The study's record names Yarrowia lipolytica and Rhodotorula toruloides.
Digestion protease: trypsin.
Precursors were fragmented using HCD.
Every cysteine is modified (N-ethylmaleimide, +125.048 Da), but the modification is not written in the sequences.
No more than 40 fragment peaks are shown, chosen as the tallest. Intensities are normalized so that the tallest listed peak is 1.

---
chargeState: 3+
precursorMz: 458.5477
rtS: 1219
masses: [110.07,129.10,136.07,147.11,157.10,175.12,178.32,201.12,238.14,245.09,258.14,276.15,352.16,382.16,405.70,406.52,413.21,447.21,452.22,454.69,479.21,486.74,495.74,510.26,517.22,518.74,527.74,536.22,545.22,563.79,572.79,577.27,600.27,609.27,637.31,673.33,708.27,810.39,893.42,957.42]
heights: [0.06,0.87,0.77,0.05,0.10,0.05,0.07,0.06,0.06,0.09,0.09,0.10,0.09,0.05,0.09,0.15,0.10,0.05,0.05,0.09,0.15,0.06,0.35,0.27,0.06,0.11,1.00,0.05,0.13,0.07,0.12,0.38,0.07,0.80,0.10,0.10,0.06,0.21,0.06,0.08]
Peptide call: GVYPM(+15.99)HYPHEK
Probability: 99%
Alternative assignments: none
Elemental formula: C63H88N16O17S | Mass error: -1.6 ppm | Matched intensity: 85% | Cleavages seen: 9 of 10 | Precursor neutral mass: 1372.621 Da | Order not fixed by the main ion series: G1-V2
Assignments: 110.07 = immonium H; 129.10 = a_2; 136.07 = immonium Y; 147.11 = y_1; 157.10 = b_2; 245.09 = internal PM(+15.99); 258.14 = y_2-H2O; 276.15 = y_2; 352.16 = y_8^3+; 405.70 = y_6^2+; 406.52 = y_9^3+; 413.21 = y_3; 447.21 = y_7-CH4SO^2+; 479.21 = y_7^2+; 495.74 = y_8-CH4SO^2+; 510.26 = y_4; 518.74 = y_8-H2O^2+; 527.74 = y_8^2+; 577.27 = y_9-CH4SO^2+; 600.27 = y_9-H2O^2+; 609.27 = y_9^2+; 673.33 = y_5; 810.39 = y_6; 893.42 = y_7-CH4SO; 957.42 = y_7